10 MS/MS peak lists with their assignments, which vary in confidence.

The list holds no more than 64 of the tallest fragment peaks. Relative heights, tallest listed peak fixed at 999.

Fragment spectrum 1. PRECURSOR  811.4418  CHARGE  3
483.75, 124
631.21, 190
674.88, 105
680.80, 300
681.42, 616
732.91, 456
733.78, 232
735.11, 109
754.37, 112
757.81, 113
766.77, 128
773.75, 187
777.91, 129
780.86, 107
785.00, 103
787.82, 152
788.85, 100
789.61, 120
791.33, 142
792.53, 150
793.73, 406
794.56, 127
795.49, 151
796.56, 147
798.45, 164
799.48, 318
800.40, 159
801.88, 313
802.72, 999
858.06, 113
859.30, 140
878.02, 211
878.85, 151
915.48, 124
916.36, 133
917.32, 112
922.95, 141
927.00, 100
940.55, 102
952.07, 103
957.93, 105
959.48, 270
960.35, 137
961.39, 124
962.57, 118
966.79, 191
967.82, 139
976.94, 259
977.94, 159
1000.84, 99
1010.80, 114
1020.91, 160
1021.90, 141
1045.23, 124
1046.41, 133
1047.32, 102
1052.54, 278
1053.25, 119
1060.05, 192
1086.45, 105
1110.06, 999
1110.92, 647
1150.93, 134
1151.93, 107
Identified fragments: 801.88 = y16++; 858.06 = y17++ +I; 915.48 = y18++ +D; 1110.06 = y21++ +DWS; 732.91 = b13++
Ranking: {"IVDWSDITNAHIVPGPGIIDGLK isolated at M+2": "60%", "something unlisted": "40%"}

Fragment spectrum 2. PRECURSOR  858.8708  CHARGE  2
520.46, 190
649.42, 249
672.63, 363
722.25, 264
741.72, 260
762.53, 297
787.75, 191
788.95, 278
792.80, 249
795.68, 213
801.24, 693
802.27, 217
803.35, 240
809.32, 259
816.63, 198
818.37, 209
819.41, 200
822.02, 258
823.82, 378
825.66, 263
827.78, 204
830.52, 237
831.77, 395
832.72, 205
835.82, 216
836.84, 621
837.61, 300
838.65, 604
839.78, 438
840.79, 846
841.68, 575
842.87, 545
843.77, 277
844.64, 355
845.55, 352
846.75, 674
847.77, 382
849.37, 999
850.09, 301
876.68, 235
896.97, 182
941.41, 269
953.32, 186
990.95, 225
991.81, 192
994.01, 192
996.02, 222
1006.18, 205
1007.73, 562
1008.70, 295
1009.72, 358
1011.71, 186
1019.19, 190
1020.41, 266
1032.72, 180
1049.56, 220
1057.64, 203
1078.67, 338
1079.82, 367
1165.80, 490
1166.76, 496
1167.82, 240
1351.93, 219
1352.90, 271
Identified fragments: 520.46 = y4+; 649.42 = y5+ +E; 762.53 = y6+ +L; 1007.73 = y8+ +NM; 1078.67 = y9+ +A; 1165.80 = y10+ +S; 1351.93 = y11+ +W; 1049.56 = b9-NH3+; 1008.70 = y8+ 13C
Ranking: {"YAEWSANMLEEDEK isolated at M+2": "99%"}
Calculated monoisotopic mass: 1713.7192 Da | Bond coverage: 7 of 13

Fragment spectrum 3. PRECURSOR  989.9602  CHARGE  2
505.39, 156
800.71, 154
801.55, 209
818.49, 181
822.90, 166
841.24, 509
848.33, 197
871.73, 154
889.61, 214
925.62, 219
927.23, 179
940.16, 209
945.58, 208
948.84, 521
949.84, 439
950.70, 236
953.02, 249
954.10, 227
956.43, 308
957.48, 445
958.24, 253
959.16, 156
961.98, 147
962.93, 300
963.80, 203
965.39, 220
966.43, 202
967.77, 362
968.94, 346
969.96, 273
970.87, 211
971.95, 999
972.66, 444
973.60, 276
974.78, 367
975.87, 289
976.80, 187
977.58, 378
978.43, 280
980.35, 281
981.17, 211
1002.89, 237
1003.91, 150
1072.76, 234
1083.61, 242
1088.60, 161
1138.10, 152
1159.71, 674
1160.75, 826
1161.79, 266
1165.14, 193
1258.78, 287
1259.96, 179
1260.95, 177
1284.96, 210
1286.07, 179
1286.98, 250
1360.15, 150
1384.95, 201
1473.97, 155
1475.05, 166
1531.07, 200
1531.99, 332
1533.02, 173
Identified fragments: 505.39 = y5+; 925.62 = y8+ +QYE; 1159.71 = y10+ +SM(+15.99); 1258.78 = y11+ +V; 818.49 = b8+; 801.55 = b8-NH3+; 1259.96 = y11+ 13C
Ranking: {"FADIGNTVSM(+15.99)QYEGGPFK isolated at M+2": "70%", "something unlisted": "30%"}

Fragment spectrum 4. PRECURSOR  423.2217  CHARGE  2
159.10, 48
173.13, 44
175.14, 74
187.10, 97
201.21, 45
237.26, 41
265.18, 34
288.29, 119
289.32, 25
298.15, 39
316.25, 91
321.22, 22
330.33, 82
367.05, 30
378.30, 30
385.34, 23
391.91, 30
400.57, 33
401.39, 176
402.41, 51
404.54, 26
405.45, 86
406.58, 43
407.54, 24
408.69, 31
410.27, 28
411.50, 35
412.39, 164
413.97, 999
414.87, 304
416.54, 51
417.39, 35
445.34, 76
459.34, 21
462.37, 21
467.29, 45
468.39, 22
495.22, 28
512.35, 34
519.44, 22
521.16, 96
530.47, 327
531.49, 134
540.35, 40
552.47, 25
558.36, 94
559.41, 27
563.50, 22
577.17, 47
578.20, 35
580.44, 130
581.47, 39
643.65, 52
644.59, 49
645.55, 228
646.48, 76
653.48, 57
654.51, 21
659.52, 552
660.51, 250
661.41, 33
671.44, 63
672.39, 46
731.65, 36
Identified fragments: 175.14 = y1+ +R; 288.29 = y2+ +I; 401.39 = y3+ +I; 530.47 = y4+ +E; 659.52 = y5+ +E; 330.33 = y5++; 187.10 = b2+ +DA; 316.25 = b3+ +E; 445.34 = b4+ +E; 558.36 = b5+ +I; 671.44 = b6+ +I; 298.15 = b3-H2O+; 540.35 = b5-H2O+; 653.48 = b6-H2O+; 159.10 = a2+; 413.97 = p-H2O++; 402.41 = y3+ 13C; 531.49 = y4+ 13C; 559.41 = b5+ 13C; 654.51 = b6-H2O+ 13C; 660.51 = y5+ 13C
Ranking: {"DAEEIIR": "30%", "DAEELIR": "30%", "DAEELLR": "30%"}
Mass alone cannot separate the I and L versions.

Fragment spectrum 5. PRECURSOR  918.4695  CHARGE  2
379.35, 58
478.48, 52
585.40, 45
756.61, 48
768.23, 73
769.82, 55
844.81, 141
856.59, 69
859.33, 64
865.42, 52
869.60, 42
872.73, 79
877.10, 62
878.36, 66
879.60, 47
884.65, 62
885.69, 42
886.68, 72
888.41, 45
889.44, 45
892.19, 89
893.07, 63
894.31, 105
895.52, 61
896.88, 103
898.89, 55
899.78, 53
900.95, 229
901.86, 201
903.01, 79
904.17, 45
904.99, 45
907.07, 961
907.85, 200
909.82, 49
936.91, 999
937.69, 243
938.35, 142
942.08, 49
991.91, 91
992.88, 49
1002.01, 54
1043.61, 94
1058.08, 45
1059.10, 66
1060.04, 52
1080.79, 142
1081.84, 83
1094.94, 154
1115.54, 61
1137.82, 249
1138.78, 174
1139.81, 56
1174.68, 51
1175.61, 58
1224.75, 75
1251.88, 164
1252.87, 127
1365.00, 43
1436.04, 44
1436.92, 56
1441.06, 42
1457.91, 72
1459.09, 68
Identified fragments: 379.35 = y3+ +FGR; 478.48 = y4+ +V; 1080.79 = y9+; 1137.82 = y10+ +G; 1251.88 = y11+ +N; 1365.00 = y12+ +L; 1436.04 = y13+ +A; 768.23 = y14++ +V; 585.40 = b6+; 756.61 = b8+ +NG; 1457.91 = b14+; 909.82 = p-H2O++; 1081.84 = y9+ 13C; 1138.78 = y10+ 13C; 1252.87 = y11+ 13C; 1459.09 = b14+ 13C
Ranking: {"DSVVALNGPSW(+31.99)TVVFGR": "35%", "something unlisted": "65%"}

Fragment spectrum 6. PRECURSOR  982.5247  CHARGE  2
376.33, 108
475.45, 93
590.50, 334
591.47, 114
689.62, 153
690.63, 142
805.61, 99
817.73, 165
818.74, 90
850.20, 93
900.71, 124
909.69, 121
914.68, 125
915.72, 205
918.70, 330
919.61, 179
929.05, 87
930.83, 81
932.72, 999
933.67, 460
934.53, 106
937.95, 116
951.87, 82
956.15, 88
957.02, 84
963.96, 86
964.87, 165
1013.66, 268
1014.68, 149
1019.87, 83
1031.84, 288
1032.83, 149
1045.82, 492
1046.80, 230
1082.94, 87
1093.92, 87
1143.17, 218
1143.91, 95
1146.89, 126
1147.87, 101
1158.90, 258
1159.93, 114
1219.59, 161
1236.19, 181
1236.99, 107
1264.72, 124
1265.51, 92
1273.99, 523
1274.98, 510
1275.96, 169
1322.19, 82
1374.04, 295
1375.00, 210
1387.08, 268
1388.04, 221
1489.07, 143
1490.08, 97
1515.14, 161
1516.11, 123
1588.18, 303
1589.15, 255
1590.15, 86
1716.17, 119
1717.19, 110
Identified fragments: 376.33 = y3+ +QTK; 475.45 = y4+ +V; 590.50 = y5+ +D; 689.62 = y6+ +V; 817.73 = y7+ +Q; 932.72 = y8+ +D; 1045.82 = y9+ +L; 1158.90 = y10+ +L; 1273.99 = y11+ +D; 1387.08 = y12+ +L; 1515.14 = y13+ +Q; 805.61 = b7+; 918.70 = b8+ +L; 1031.84 = b9+ +L; 1146.89 = b10+ +D; 1374.04 = b12+ +QV; 1489.07 = b13+ +D; 1588.18 = b14+ +V; 1716.17 = b15+ +Q; 914.68 = y8-H2O+; 915.72 = y8-NH3+; 900.71 = b8-H2O+; 591.47 = y5+ 13C; 818.74 = y7+ 13C; 919.61 = b8+ 13C; 933.67 = y8+ 13C; 1032.83 = b9+ 13C; 1046.80 = y9+ 13C; 1147.87 = b10+ 13C; 1159.93 = y10+ 13C; 1375.00 = b12+ 13C; 1388.04 = y12+ 13C; 1490.08 = b13+ 13C; 1516.11 = y13+ 13C; 1589.15 = b14+ 13C; 1717.19 = b15+ 13C
Ranking: {"VSYVQLDLLDQVDVQTK isolated at M+1": "99%"}
Calculated monoisotopic mass: 1962.0310 Da | Bond coverage: 12 of 16

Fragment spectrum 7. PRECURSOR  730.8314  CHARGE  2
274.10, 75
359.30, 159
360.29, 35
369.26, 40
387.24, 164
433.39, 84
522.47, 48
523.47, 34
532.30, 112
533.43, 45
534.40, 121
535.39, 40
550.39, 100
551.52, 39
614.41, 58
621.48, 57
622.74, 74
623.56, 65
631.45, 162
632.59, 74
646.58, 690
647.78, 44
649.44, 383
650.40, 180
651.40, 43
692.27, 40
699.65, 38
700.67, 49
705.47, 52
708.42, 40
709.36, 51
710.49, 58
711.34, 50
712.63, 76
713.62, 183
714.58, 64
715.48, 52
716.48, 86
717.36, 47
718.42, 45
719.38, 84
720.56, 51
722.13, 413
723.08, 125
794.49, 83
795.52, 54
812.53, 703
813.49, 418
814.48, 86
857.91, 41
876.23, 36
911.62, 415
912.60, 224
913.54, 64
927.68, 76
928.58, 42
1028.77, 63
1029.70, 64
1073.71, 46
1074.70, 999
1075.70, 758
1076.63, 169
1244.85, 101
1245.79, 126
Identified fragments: 433.39 = y4+; 534.40 = y5+ +T; 649.44 = y6+ +D; 812.53 = y7+ +Y; 911.62 = y8+ +V; 1074.70 = y9+ +Y; 1244.85 = y11+ +GI; 387.24 = b4+; 550.39 = b5+ +Y; 927.68 = b8+ +VYD; 369.26 = b4-H2O+; 532.30 = b5-H2O+; 359.30 = a4+; 522.47 = a5+; 621.48 = a6+; 631.45 = b6-H2O+ or y6-H2O+; 794.49 = b7-H2O+ or y7-H2O+; 722.13 = p-H2O++; 533.43 = b5-H2O+ 13C; 535.39 = y5+ 13C; 551.52 = b5+ 13C; 650.40 = y6+ 13C; 813.49 = y7+ 13C; 912.60 = y8+ 13C; 928.58 = b8+ 13C; 1075.70 = y9+ 13C
Ranking: {"SEGIYVYDTN(+0.98)GNK": "70%", "SEGIYVYDTNGN(+0.98)K": "15%", "something unlisted": "15%"}
Localization is not certain.

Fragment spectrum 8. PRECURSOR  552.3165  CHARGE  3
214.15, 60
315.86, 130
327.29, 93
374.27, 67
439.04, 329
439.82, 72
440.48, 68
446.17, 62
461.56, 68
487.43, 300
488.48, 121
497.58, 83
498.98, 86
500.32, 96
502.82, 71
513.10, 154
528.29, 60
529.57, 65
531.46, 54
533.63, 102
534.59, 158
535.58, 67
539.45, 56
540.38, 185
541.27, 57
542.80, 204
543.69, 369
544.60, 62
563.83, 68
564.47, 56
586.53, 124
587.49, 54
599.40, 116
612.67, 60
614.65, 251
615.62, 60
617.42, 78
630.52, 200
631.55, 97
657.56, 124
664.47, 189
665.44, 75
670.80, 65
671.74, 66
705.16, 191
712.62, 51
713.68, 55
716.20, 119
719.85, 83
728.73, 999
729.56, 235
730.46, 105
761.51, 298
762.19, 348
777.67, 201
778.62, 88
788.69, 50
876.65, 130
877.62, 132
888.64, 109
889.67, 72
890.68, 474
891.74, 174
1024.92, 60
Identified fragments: 630.52 = y5+; 315.86 = y5++; 563.83 = y10++; 614.65 = y11++ +T; 670.80 = y12++ +L; 728.73 = y13++ +D; 528.29 = b5+; 500.32 = a5+; 513.10 = b10++ or y9++; 631.55 = y5+ 13C
Ranking: {"VVDLTTGKPLPPNFR isolated at M+1": "99%"}
Calculated monoisotopic mass: 1652.9250 Da | Bond coverage: 5 of 14

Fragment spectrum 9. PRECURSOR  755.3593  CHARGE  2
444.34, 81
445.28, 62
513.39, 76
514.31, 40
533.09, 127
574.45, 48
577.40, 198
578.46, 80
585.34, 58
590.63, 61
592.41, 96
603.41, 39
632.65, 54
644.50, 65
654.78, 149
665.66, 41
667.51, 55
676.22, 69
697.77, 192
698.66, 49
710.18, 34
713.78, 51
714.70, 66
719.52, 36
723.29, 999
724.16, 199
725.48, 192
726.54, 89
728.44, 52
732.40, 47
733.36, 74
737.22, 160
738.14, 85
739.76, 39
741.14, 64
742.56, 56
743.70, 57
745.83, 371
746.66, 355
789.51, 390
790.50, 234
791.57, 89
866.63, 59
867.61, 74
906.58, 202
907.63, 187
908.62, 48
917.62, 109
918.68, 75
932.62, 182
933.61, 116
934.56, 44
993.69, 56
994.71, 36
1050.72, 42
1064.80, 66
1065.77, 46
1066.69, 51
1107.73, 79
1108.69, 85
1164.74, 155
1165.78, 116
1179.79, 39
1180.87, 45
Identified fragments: 577.40 = y5+; 789.51 = y7+ +PD; 917.62 = y8+ +K; 533.09 = y9++ +F; 1179.79 = y10+ +D; 697.77 = y12++ +TI; 445.28 = b4+; 592.41 = b5+ +F; 932.62 = b8+ +KPD; 574.45 = b5-H2O+; 745.83 = p-H2O++; 578.46 = y5+ 13C; 790.50 = y7+ 13C; 918.68 = y8+ 13C; 933.61 = b8+ 13C
Ranking: {"DTIDFKPDTGPM(+15.99)R isolated at M+1": "98%"}
Calculated monoisotopic mass: 1507.6977 Da | Bond coverage: 6 of 12

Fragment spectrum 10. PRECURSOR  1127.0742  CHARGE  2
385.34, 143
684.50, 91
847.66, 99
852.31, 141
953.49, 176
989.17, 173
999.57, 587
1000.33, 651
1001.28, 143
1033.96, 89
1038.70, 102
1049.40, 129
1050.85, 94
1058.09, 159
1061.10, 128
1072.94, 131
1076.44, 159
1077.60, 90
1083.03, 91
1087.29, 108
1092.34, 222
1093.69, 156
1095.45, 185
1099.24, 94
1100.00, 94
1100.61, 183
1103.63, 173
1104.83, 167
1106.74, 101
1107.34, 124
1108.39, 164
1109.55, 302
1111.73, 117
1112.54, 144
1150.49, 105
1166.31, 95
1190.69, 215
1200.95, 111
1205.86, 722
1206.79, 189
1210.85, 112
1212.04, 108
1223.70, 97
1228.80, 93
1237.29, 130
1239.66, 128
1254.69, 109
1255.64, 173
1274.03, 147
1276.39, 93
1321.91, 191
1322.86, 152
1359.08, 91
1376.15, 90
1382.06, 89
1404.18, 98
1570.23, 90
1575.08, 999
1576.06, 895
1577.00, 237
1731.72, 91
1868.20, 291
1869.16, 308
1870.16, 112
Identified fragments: 385.34 = y3+ +PLR; 684.50 = y6+ +PSD; 847.66 = y7+ +Y; 1033.96 = y8+ +W; 989.17 = y18++
Ranking: {"YLATTKPGVSSN(+0.98)WYPSDPLR": "35%", "YLATTKPGVSSNWYPSDPLR isolated at M+1": "10%", "something unlisted": "55%"}
Deamidation and a 13C precursor both add about 1 Da.

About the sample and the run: Sample source (organism): Selaginella moellendorffii. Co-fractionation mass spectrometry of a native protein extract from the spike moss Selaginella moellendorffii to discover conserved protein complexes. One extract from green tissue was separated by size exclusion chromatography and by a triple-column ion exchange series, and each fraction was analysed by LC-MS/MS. Enzyme used for proteolysis: trypsin. MS/MS acquired on Orbitrap Fusion Lumos. Fragment m/z values are accurate only to about 0.5.